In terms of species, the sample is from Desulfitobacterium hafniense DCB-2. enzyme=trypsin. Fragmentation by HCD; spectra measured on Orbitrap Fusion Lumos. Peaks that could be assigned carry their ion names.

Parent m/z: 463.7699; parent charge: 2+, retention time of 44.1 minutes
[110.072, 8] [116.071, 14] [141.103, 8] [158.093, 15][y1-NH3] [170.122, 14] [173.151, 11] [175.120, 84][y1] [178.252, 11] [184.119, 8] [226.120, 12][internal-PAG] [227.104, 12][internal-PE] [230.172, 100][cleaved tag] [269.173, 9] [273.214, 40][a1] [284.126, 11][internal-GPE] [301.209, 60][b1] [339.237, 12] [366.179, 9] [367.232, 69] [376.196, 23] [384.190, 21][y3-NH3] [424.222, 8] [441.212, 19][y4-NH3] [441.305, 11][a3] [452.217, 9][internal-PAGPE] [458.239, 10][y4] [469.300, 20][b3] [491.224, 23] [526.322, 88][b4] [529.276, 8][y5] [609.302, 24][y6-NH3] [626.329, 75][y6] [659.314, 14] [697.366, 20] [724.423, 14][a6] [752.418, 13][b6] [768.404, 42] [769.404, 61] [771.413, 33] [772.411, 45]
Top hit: (tmt)-APAGPER (99%)
Modifications: a TMT 6/10/11-plex tag on the N-terminus | Error: +7.4 ppm | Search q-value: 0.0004 | Source protein: 4-phytase (Dhaf_0453, B8G1Z7) | Residues: 468-474 | Taxon: Desulfitobacterium hafniense | Order not fixed by the main ion series: P5-E6